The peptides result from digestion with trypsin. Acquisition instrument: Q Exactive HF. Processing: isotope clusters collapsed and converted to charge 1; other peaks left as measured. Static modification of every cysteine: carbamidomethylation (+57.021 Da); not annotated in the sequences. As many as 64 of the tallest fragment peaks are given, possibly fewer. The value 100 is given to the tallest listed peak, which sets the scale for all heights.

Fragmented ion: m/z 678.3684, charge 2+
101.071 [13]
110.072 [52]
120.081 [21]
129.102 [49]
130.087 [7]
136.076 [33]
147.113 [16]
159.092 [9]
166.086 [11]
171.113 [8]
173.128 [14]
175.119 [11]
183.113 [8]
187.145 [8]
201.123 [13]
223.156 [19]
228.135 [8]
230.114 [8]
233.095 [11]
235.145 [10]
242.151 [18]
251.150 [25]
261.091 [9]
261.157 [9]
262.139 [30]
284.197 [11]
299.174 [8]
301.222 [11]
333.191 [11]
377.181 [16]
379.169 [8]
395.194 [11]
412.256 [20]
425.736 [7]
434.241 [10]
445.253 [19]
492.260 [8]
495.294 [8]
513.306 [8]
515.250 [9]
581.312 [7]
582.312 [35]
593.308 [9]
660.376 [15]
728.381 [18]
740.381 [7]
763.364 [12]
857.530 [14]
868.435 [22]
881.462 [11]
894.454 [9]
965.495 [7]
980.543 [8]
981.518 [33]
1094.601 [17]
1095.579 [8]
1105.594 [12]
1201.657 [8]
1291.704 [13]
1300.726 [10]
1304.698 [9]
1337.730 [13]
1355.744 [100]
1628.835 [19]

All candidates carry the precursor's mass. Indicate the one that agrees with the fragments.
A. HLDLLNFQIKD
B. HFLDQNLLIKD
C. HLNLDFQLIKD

Result: C, HLNLDFQLIKD. Tally of matched b and y ions: 5 for A, 4 for B and 8 for C.

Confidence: 0.99
Assignments: immonium Q (101.071), immonium H (110.072), immonium F (120.081), a2 (223.156), b2 (251.150), y2 (262.139), b5 (593.308), b6 (740.381), b7 (868.435), b8 (981.518), b9 (1094.601), y9 (1105.594), y10-NH3 (1201.657), precursor (1355.744)